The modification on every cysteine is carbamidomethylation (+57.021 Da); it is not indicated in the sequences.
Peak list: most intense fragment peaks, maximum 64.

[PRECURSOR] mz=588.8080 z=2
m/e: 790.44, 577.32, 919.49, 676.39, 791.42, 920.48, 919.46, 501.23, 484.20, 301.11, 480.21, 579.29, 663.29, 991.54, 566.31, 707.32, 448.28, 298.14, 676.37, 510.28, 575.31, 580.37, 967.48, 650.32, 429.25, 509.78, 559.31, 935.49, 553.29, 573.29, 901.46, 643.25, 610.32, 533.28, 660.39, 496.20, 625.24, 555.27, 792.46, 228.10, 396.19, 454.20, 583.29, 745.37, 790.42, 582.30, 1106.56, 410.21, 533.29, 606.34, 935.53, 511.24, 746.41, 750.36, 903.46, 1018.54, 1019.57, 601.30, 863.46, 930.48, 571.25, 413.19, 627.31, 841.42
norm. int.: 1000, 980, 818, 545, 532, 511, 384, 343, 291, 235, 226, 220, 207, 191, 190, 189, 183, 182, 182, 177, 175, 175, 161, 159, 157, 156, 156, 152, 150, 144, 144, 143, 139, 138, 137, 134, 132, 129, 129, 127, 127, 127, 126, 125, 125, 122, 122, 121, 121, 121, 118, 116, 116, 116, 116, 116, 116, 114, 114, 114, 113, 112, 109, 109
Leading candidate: ASVENVESTIK
Confidence: 99%
Close rivals: none close
Modified residues: none; Elemental formula: C49H85N13O20; Monoisotopic mass: 1175.6034 Da; Matched intensity: 36%; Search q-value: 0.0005; Protein match: Chromosome partition protein Smc (NEF87_001192, A0ABY6HPT7); Location: 982-992; Protein's organism: Candidatus Lokiarchaeum; Observed mass: 1175.601 Da
Labelled peaks: y4 448.28, y5 +E 577.32, y6 +V 676.39, y7 +N 790.44, y8 +E 919.46, y9 +V 1018.54, y9++ 509.78, y10++ +S 553.29, b5 501.23, y5-H2O 559.31, y8-H2O 901.46, b5-NH3 484.20, b6-H2O 582.30, y9++ M+1 510.28

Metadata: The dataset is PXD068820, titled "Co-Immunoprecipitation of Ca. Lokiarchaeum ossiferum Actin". The biological material was derived from Candidatus Lokiarchaeum ossiferum. Recorded for this sample: material: formaldehyde-crosslinked cell lysate; treatment: anti-Lokiactin antibody pull-down; extract: immunoprecipitation, on-bead digest. The proteins had been digested by trypsin. The spectra were recorded on timsTOF HT.